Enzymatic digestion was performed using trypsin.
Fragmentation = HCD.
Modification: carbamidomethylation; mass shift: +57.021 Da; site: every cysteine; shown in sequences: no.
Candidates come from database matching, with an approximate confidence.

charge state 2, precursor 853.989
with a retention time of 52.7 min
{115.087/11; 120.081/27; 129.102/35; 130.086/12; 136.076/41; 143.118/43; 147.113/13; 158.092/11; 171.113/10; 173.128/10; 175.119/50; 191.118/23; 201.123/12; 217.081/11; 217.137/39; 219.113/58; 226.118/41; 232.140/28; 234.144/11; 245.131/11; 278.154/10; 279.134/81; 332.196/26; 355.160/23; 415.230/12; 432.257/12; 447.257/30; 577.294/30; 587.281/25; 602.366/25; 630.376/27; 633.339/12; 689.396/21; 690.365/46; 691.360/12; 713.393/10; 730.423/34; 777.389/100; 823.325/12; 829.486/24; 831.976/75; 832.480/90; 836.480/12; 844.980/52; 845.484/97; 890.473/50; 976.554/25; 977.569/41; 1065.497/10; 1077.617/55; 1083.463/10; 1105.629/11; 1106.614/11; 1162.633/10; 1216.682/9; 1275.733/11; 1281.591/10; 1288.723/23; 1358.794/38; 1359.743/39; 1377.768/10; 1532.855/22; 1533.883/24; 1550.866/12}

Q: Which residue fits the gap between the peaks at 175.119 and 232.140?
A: Delta = 57.021; match: glycine (G) (residue mass 57.021).

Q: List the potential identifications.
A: AFIAARTFVQGLTVGR
Estimated probability: 99%

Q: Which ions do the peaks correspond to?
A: 120.081: F immonium, 143.118: int(GL-CO), 158.092: y1-NH3, 171.113: int(GL), 173.128: int(TV-CO), 175.119: y1, 191.118: a2, 201.123: int(TV), 219.113: b2, 232.140: y2, 332.196: b3, 415.230: y4-NH3, 432.257: y4, 602.366: y6, 630.376: b6, 713.393: y7-NH3, 730.423: y7, 829.486: y8, 844.980: precursor-H2O++, 845.484: precursor-NH3++, 976.554: y9, 977.569: b9, 1077.617: y10, 1105.629: b10, 1162.633: b11, 1216.682: y11-NH3, 1275.733: b12, 1359.743: b13-NH3, 1532.855: b15

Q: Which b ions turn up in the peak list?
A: b2, b3, b6, b9, b10, b11, b12 and b15.